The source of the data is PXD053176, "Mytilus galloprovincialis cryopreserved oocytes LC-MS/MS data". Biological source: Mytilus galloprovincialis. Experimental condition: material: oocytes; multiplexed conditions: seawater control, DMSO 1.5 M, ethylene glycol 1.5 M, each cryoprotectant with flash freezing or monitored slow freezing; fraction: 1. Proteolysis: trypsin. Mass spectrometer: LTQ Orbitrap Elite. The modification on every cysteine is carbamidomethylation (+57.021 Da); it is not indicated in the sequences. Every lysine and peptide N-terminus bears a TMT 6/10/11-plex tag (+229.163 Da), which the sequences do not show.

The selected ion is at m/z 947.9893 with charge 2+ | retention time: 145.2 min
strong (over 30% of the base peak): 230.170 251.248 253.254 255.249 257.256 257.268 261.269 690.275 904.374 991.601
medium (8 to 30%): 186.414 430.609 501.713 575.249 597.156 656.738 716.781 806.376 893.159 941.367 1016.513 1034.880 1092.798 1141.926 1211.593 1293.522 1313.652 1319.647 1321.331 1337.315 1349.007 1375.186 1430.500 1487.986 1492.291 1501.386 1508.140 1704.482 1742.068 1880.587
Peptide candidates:
- DDDDVDPYEILK (50%)
- anything else (50%)
Annotated peaks: 991.601 (y6) | 575.249 (b3) | 690.275 (b4) | 904.374 (b6) | 1293.522 (b9) | 230.170 (tag ion)